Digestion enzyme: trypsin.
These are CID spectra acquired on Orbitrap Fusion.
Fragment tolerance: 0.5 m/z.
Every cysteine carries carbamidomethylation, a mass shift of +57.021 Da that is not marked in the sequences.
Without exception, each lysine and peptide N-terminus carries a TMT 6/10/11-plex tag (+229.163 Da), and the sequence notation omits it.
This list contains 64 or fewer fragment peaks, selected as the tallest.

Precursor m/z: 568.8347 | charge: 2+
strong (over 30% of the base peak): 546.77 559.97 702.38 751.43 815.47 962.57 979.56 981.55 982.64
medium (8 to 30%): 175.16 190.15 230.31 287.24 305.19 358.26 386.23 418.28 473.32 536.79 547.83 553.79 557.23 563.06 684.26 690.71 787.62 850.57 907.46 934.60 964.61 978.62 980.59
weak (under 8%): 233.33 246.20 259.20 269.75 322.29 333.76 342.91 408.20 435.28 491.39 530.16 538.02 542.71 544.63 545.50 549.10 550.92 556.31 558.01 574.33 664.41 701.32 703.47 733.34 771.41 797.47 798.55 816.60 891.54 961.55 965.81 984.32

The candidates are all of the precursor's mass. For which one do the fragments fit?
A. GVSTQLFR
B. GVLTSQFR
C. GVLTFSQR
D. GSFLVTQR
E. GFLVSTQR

The answer is A, GVSTQLFR.

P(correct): 99%
What each peak is: 175.16 is y1 | 259.20 is a1 | 287.24 is b1 | 305.19 is y2-17 | 322.29 is y2 | 358.26 is a2 | 386.23 is b2 | 418.28 is y3-17 | 435.28 is y3 | 473.32 is b3 | 556.31 is b4-18 | 559.97 is p-18(2+) | 574.33 is b4 | 664.41 is y5 | 702.38 is b5 | 703.47 is b5+i | 733.34 is y6-18 | 751.43 is y6 | 797.47 is b6-18 | 798.55 is b6-17 | 815.47 is b6 | 816.60 is b6+i | 850.57 is y7 | 934.60 is a7 | 962.57 is b7